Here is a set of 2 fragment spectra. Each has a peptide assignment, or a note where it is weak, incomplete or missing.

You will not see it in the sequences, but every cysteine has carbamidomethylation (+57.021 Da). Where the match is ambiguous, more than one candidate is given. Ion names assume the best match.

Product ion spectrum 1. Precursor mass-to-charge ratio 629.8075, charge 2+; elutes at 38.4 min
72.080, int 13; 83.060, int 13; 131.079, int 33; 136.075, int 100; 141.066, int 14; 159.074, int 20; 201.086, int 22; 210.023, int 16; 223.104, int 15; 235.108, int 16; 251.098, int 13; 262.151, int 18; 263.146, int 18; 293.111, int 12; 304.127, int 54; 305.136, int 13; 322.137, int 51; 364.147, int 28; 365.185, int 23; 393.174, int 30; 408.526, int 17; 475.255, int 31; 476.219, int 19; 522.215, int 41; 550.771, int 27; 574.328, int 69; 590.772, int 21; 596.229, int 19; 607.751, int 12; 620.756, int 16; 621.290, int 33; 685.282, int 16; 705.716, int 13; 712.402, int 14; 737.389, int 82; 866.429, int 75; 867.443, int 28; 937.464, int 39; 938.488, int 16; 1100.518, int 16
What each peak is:
262.151 → y2 +SR
475.255 → y4 +NV
574.328 → y5 +V
737.389 → y6 +Y
866.429 → y7 +E
937.464 → y8 +A
1100.518 → y9 +Y
550.771 → y9(2+)
159.074 → b2 +AS
322.137 → b3 +Y
393.174 → b4 +A
522.215 → b5 +E
685.282 → b6 +Y
141.066 → b2-H2O
304.127 → b3-H2O
131.079 → a2
621.290 → prec-NH3(2+)
201.086 → AE internal
235.108 → YA internal
293.111 → EY internal
364.147 → YAE internal
72.080 → immonium V
136.075 → immonium Y
Sequence: ASYAEYVNVSR
ID confidence: likely

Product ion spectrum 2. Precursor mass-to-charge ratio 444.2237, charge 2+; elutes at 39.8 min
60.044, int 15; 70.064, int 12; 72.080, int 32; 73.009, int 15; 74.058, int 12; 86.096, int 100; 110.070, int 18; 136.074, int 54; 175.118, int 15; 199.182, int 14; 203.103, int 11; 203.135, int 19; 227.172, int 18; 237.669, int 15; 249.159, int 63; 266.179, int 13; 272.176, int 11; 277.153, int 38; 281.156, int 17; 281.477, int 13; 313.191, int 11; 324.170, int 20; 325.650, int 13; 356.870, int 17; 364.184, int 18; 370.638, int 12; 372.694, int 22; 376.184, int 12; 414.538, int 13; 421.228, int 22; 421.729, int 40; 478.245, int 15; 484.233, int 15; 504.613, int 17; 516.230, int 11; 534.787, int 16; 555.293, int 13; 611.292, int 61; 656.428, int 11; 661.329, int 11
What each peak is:
175.118 → y1 +R
611.292 → y5
277.153 → b2 +YL
364.184 → b3 +S
249.159 → a2
60.044 → immonium S
70.064 → immonium P
86.096 → immonium L/I
110.070 → immonium H
136.074 → immonium Y
Sequence: YLSDPHR
ID confidence: likely

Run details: Sample: Morus alba. Sample conditions: material: suspension culture cells; extract: total protein, phenol extraction, tryptic digest. Digestion was done with trypsin. The mass spectrometer used was 6550 iFunnel Q-TOF LC/MS, with CID as the fragmentation method.